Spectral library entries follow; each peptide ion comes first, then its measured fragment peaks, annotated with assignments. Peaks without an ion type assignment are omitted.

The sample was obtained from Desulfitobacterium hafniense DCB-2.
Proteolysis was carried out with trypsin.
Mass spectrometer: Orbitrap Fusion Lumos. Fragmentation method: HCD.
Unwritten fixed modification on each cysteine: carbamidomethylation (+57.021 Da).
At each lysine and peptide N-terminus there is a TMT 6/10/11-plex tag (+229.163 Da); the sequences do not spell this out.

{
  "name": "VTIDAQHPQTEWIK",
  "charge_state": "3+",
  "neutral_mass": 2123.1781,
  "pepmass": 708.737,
  "masses": [110.0717,159.0923,198.1245,226.1195,230.1712,235.1200,301.2451,309.1571,327.1678,329.2403,376.2777,430.2887,456.2111,489.3625,497.7820,515.3782,543.3734,557.3164,565.8273,610.3387,625.3511,642.2914,658.4006,675.4426,729.4380,786.4748,804.4855,829.5021,857.4971,905.5335,966.5616,994.5569,1016.5677,1033.5930,1130.6455],
  "heights": [710,82,98,287,361,69,110,56,98,189,541,208,98,368,73,43,148,42,51,46,44,59,846,387,487,58,209,280,999,462,135,165,107,93,433],
  "ann": ["imm. H","imm. W","internal PQ-CO","internal PQ","intact tag","internal HP","a1","internal PQT-H2O","internal PQT","b1","y1","b2","internal PQTE","y2","b7^2+","a3","b3","y7-NH3^2+","y7^2+","b9^2+","y8-H2O^2+","internal PQTEW","b4","y3","b5","y4-H2O","y4","a6","b6","y5","a7","b7","y6-NH3","y6","y7"]
}
ID confidence: very high

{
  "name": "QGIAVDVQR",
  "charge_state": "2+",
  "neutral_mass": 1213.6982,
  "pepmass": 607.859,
  "masses": [158.0932,175.1198,187.1086,215.1038,228.1355,230.1714,242.1511,286.1412,286.1526,303.1792,330.2358,358.2310,385.2216,402.2482,415.2528,500.2491,500.3426,517.2758,528.3376,599.3751,687.3819,698.4435,800.4662,813.4709,857.4878,912.5400],
  "heights": [72,515,72,59,62,417,52,95,179,82,171,259,49,886,259,54,163,62,356,466,121,145,58,999,316,116],
  "ann": ["y1-NH3","y1","internal VD-CO","internal VD","internal VQ","intact tag","internal GIA","internal AVD","y2-NH3","y2","a1","b1","y3-NH3","y3","b2","y4-NH3","a3","y4","b3","b4","y6","b5","y7","b6","y8","b7"]
}
ID confidence: very high

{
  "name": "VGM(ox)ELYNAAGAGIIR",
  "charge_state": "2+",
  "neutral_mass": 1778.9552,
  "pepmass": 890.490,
  "masses": [175.1198,230.1712,271.1774,301.2451,329.2405,386.2627,458.3099,598.3440,711.4275,842.4868,988.5375,1005.5526,1059.5673,1118.6377,1247.6722,1387.7355],
  "heights": [406,999,154,380,193,176,78,124,151,75,129,107,83,95,80,108],
  "ann": ["y1","intact tag","y2-NH3","a1","b1","b2","y4","b4-CH4SO","b5-CH4SO","y9","b7-CH4SO","y10","b8-CH4SO","y11","y12","y14-CH4SO"]
}
ID confidence: very high